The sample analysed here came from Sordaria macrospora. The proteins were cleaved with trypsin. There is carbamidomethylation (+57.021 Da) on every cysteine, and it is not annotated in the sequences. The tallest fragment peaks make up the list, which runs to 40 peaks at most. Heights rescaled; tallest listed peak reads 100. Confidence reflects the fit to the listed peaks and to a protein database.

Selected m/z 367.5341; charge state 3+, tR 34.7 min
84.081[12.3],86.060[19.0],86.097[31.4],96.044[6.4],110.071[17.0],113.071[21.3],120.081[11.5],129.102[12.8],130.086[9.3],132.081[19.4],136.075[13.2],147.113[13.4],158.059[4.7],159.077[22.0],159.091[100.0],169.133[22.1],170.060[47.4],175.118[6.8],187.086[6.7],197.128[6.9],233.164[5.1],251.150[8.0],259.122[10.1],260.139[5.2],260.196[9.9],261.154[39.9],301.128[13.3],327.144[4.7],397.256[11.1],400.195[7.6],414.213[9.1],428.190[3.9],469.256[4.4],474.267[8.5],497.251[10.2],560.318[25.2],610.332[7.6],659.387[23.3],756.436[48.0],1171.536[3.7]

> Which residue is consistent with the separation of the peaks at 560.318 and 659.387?
The gap is 99.069, which matches valine (V), residue mass 99.068.

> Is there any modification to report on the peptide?
Nope.

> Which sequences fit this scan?
GTWPVYHLK
P(correct): 0.99

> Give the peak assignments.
{"159.091": "imm W", "756.436": "y_6", "86.097": "imm L/I", "560.318": "y_4", "659.387": "y_5", "169.133": "PV-CO internal", "159.077": "b_2", "110.071": "imm H", "147.113": "y_1", "301.128": "YH internal", "136.075": "imm Y", "129.102": "y_1-H2O", "84.081": "imm K-NH3", "397.256": "y_3", "497.251": "PVYH internal", "260.196": "y_2", "130.086": "y_1-NH3", "414.213": "YHL internal", "251.150": "HL internal", "610.332": "PVYHL internal", "400.195": "VYH internal", "197.128": "PV internal", "327.144": "b_3-H2O"}

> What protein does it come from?
U-box domain-containing protein (SMACR_04077, A0A8S8ZK50), residues 711 to 719.

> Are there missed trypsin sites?
It has none.

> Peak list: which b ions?
b2.